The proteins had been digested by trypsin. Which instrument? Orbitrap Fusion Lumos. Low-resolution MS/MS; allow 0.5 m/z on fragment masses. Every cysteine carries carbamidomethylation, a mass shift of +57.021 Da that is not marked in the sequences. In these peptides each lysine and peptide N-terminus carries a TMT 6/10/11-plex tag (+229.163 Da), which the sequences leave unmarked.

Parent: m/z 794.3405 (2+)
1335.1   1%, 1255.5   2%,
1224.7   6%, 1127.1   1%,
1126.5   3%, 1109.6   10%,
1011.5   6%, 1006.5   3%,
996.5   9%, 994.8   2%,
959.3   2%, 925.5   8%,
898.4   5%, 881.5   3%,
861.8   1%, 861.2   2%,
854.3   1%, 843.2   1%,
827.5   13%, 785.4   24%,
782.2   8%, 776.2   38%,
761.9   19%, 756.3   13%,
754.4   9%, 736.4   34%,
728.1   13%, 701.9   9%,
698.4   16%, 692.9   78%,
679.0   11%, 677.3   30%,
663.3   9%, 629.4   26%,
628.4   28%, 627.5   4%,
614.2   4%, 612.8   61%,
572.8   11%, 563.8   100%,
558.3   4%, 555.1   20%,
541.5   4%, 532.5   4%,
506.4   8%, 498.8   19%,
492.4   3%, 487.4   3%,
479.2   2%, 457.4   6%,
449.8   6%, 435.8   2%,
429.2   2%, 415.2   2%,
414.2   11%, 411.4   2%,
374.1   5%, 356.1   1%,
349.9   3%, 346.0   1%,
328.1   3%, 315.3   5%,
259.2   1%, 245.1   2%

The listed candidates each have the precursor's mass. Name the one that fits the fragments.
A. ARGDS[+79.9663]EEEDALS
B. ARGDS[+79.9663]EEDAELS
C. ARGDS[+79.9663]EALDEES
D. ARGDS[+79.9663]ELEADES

Option: C; peptide: ARGDS[+79.9663]EALDEES. Looking at matched b and y ions, we get 5 for A, 5 for B, 13 for C and 7 for D.

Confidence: 99%
Identified fragments:
b9-98(2+) 563.8
b11-98(2+) 692.9
b9(2+) 612.8
b10(2+) 677.3
b10-98(2+) 628.4
parent-18(2+) 785.4
b7(2+) 498.8
b5-98 698.4
b6-98 827.5
b6-98(2+) 414.2
b8 1109.6
b7 996.5
y6 663.3
b8-98(2+) 506.4
b6 925.5
b7-98(2+) 449.8
b8-98 1011.5
b9 1224.7
b2 457.4
b7-98 898.4
b9-98 1126.5
b10-98 1255.5
y4 479.2
y8 959.3
a2 429.2